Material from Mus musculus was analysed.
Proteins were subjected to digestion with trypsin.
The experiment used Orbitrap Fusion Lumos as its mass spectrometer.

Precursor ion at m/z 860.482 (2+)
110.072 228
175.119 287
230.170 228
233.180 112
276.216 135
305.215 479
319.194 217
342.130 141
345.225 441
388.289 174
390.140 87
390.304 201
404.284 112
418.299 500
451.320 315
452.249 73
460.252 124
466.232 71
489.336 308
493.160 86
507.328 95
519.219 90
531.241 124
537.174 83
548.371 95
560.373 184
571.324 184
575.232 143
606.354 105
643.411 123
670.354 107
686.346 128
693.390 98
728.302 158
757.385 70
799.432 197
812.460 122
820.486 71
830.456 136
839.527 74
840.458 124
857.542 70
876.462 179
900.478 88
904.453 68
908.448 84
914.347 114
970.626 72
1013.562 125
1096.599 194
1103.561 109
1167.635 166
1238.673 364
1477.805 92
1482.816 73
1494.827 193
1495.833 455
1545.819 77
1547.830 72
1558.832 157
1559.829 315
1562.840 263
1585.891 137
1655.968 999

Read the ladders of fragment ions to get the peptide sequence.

Charge 2+ and m/z 860.482 put the neutral mass of the precursor at 1718.949 Da.

y series, read from the C-terminus, beginning at water plus a proton (19.018):
y1 175.119: +156.101 = R
y3 345.225: +170.106 = a gap that fits A + V, or G + L/I (order open)
y4 460.252: +115.027 = D
y6 686.346: +226.094 = a gap that fits E + P (order open)
y7 799.432: +113.086 = L/I
y8 900.478: +101.046 = T
y9 1013.562: +113.084 = L/I
End of the y ladder to MH+: 706.39 = a stretch that the mass alone does not identify

Reading the b ions from the N-terminus, with a proton (1.007) as the start:
b1 418.299: +417.292 = L/I with the terminal +304.21
b2 489.336: +71.037 = A
b3 560.373: +71.037 = A
b5 820.486: +260.113 = a gap that fits L/I + M(+15.99), or P + Y (order open)

From b 560.373, y 1013.562 and the neutral mass: 147.03 = M(+15.99)

So far the sequence reads [TMTpro]-LAAM[Oxidation]LTL[226.094]D[170.106]R, with masses in place of the unread parts. L stands for leucine or isoleucine, which have the same mass.

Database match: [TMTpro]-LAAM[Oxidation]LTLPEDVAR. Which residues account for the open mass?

PE weighs 226.095, for the gap of 226.094.
VA weighs 170.106, for the gap of 170.106.
The peptide's calculated mass is 1718.956 Da.

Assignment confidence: high, 99%
Peak identities: y1 at 175.119; whole tag at 305.215; internal PED at 342.130; y3 at 345.225; a1 at 390.304; b1 at 418.299; y4 at 460.252; b2 at 489.336; b3 at 560.373; b4-CH4SO at 643.411; y6 at 686.346; y7 at 799.432; b5 at 820.486; b6-CH4SO at 857.542; y8 at 900.478; b7-CH4SO at 970.626; y9 at 1013.562; y10-CH4SO at 1096.599; y11-CH4SO at 1167.635; y12-CH4SO at 1238.673